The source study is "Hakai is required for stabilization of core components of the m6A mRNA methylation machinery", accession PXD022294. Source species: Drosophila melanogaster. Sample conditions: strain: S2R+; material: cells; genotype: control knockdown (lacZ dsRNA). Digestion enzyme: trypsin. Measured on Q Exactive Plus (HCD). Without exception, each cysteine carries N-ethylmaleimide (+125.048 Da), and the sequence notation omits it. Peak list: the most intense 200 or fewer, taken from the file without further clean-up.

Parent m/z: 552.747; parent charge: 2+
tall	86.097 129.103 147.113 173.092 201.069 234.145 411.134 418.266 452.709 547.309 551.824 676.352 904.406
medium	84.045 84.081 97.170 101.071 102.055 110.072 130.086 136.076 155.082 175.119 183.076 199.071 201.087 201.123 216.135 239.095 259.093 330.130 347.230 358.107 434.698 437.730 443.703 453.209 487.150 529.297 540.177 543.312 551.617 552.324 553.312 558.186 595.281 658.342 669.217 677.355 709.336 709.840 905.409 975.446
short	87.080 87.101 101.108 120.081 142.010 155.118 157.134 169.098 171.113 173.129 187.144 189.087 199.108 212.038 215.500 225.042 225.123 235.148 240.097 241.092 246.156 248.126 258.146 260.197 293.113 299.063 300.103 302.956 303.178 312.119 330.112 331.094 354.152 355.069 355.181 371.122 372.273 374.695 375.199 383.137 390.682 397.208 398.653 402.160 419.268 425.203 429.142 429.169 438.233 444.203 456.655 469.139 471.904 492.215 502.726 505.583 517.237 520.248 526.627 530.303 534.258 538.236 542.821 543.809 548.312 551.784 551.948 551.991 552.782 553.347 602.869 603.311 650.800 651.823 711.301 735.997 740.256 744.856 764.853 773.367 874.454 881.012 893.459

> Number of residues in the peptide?
Peptide length = 9 residues.

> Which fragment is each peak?
y1 147.113, y2 234.145, y3 347.230, y4 418.266, y5 547.309, y6 676.352, y7 904.406, y7^2 452.709, y8 975.446, b2 201.087, b3 429.142, b4 558.186, y1-H2O 129.103, y1-NH3 130.086, y2-H2O 216.135, y4-NH3^2 201.123, y5-H2O 529.297, y6-H2O 658.342, y7-H2O^2 443.703, b2-H2O 183.076, b3-H2O 411.134, b4-H2O 540.177, b5-H2O 669.217, b6-H2O 740.256, a1 102.055, a2 173.092, int. EE 259.093, int. AC 300.103, int. EEA-H2O 312.119, int. CE-CO 330.112, int. EEA 330.130, int. CE 358.107, int. CEE-H2O 469.139, int. CEE 487.150, E-H2O immonium 84.045, K-NH3 immonium 84.081, L/I immonium 86.097, K immonium 101.108, L/I immonium isotope 87.101, y2 isotope 235.148, y4 isotope 419.268, y7-H2O^2 isotope 444.203, y7^2 isotope 453.209, y5-H2O isotope 530.303, y5 isotope 548.312, y6 isotope 677.355, y7 isotope 905.409

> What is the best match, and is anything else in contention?
- EACEEAISK, 0.99

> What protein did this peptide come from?
Protein MON2 homolog (mon2, Q9VLT1), residues 41 to 49.

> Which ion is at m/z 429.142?
m/z 429.142 = b3; the first 3 residues (EAC), charge 1+.

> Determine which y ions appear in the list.
y1, y2, y3, y4, y5, y6, y7 and y8.

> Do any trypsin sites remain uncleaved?
Zero missed sites.